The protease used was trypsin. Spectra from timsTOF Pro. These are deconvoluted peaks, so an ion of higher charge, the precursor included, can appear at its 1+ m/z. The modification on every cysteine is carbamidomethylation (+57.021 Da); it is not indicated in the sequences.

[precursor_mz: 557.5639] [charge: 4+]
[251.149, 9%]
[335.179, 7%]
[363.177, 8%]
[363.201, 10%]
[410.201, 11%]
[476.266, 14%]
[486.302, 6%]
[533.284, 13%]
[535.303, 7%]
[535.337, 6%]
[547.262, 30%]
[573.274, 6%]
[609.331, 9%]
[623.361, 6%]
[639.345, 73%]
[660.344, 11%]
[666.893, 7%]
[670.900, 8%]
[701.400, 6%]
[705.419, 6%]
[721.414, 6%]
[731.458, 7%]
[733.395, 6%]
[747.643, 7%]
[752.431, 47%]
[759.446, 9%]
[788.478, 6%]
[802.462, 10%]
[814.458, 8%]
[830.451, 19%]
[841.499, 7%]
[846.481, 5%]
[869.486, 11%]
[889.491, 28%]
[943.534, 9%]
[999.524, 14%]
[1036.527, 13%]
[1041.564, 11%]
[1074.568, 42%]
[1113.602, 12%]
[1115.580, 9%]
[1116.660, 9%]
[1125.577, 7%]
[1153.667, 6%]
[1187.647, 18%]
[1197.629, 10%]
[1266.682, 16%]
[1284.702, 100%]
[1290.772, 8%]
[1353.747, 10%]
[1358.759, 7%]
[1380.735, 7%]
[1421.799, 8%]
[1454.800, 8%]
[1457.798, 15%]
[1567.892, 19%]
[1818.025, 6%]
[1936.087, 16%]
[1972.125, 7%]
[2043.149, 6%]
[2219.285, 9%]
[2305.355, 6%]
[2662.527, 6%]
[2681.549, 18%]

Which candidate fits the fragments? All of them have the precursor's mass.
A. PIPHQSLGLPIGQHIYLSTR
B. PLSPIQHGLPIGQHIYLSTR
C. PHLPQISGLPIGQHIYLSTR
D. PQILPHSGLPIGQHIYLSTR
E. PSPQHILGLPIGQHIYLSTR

Candidate E, PSPQHILGLPIGQHIYLSTR. In terms of matched b and y ions, the counts are 13 for A, 11 for B, 11 for C, 11 for D and 17 for E.

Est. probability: 99%
Assigned peaks: y3 (363.201); y5 (639.345); y6 (752.431); y7 (889.491); y9 (1074.568); y10 (1187.647); y11 (1284.702); y13 (1454.800); y14 (1567.892); y16 (1818.025); y18 (2043.149); b4 (410.201); b5 (547.262); b6 (660.344); b8 (830.451); b9 (943.534); b11 (1153.667); y8-H2O (999.524); y11-H2O (1266.682); b14-H2O (1457.798); int HI (251.149); int PQH (363.177); int PIGQH (533.284)